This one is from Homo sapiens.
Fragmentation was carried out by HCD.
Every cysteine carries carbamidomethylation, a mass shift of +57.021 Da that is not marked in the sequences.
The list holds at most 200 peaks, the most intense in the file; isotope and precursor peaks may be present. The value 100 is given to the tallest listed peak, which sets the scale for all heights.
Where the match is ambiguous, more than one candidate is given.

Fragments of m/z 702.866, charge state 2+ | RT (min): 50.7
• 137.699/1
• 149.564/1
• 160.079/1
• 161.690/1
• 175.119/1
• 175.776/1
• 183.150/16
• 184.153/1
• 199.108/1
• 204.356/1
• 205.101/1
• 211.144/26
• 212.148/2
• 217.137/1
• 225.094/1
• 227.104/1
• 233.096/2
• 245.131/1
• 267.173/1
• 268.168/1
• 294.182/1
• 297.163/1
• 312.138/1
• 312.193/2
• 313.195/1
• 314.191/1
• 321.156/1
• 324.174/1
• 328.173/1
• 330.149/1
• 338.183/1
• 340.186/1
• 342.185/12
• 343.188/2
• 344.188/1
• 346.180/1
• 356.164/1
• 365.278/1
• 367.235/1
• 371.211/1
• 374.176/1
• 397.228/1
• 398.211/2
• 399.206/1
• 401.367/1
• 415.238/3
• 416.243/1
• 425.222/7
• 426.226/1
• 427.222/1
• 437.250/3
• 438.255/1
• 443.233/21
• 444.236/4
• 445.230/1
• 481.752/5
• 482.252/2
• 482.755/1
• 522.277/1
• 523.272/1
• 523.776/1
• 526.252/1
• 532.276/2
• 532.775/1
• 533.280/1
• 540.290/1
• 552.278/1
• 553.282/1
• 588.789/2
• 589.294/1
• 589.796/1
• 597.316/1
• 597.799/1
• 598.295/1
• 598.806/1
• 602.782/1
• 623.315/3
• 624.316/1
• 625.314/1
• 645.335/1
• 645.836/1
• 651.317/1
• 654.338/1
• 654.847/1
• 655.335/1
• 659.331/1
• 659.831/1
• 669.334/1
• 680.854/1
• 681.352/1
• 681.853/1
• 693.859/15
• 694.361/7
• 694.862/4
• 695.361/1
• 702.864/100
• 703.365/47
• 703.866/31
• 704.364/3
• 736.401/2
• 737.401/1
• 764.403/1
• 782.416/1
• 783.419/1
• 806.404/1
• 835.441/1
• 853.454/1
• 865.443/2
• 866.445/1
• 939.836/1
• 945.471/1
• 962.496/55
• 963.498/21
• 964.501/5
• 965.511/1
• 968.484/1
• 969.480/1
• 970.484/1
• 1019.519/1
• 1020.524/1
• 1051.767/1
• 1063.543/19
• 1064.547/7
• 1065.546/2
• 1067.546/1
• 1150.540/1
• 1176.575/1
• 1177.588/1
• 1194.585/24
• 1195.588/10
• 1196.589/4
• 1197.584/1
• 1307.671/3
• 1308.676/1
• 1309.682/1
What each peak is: 175.12 [y(1) +R] | 338.18 [y(2) +Y] | 437.25 [y(3) +V] | 552.28 [y(4) +D] | 623.32 [y(5) +A] | 736.40 [y(6) +L] | 865.44 [y(7) +E] | 962.50 [y(8) +P] | 481.75 [y(8)++] | 1063.54 [y(9) +T] | 532.28 [y(9)++] | 1194.59 [y(10) +M] | 597.80 [y(10)++] | 1307.67 [y(11) +L] | 654.34 [y(11)++] | 211.14 [b(2) +PL] | 342.19 [b(3) +M] | 443.23 [b(4) +T] | 540.29 [b(5) +P] | 669.33 [b(6) +E] | 782.42 [b(7) +L] | 853.45 [b(8) +A] | 968.48 [b(9) +D] | 1067.55 [b(10) +V] | 321.16 [y(2)-NH3] | 945.47 [y(8)-NH3] | 523.27 [y(9)-H2O++] | 1176.58 [y(10)-H2O] | 588.79 [y(10)-H2O++] | 645.34 [y(11)-H2O++] | 324.17 [b(3)-H2O] | 425.22 [b(4)-H2O] | 522.28 [b(5)-H2O] | 651.32 [b(6)-H2O] | 764.40 [b(7)-H2O] | 835.44 [b(8)-H2O] | 183.15 [a(2)] | 314.19 [a(3)] | 415.24 [a(4)] | 693.86 [p-H2O++] | 702.86 [p++] | 199.11 [internal TP] | 205.10 [internal MT-CO] | 217.14 [internal LM-CO] | 227.10 [internal PE] | 233.10 [internal MT] | 245.13 [internal LM] | 312.14 [internal MTP-H2O] | 330.15 [internal MTP] | 340.19 [internal PEL] | 346.18 [internal LMT] | 526.25 [internal PELAD] | 184.15 [a(2) isotope] | 212.15 [b(2) isotope] | 343.19 [b(3) isotope] | 344.19 [b(3) 2nd isotope] | 416.24 [a(4) isotope] | 426.23 [b(4)-H2O isotope] | 438.26 [y(3) isotope] | 444.24 [b(4) isotope] | 482.25 [y(8)++ isotope] | 482.76 [y(8)++ 2nd isotope] | 523.78 [y(9)-H2O++ isotope] | 532.78 [y(9)++ isotope] | 533.28 [y(9)++ 2nd isotope] | 553.28 [y(4) isotope] | 589.29 [y(10)-H2O++ isotope] | 589.80 [y(10)-H2O++ 2nd isotope] | 598.30 [y(10)++ isotope] | 624.32 [y(5) isotope] | 625.31 [y(5) 2nd isotope] | 645.84 [y(11)-H2O++ isotope] | 694.36 [p-H2O++ isotope] | 694.86 [p-H2O++ 2nd isotope] | 695.36 [p-H2O++ 3rd isotope] | 703.37 [p++ isotope] | 703.87 [p++ 2nd isotope] | 704.36 [p++ 3rd isotope] | 737.40 [y(6) isotope] | 783.42 [b(7) isotope] | 866.45 [y(7) isotope] | 963.50 [y(8) isotope] | 964.50 [y(8) 2nd isotope] | 965.51 [y(8) 3rd isotope] | 969.48 [b(9) isotope] | 970.48 [b(9) 2nd isotope] | 1064.55 [y(9) isotope] | 1065.55 [y(9) 2nd isotope] | 1177.59 [y(10)-H2O isotope] | 1195.59 [y(10) isotope] | 1196.59 [y(10) 2nd isotope] | 1197.58 [y(10) 3rd isotope] | 1308.68 [y(11) isotope] | 1309.68 [y(11) 2nd isotope]
Candidate: PLMTPELADVYR
Est. probability: 99%
Modifications: none | Molecular formula: C63H101N15O19S | Monoisotopic mass: 1403.7119 Da | Bond coverage: 11 of 11 | Protein: Ameloblastin (AMBN, Q9NP70) | Position in protein: 385-396 | Observed mass: 1403.717 Da | Order taken from the database: none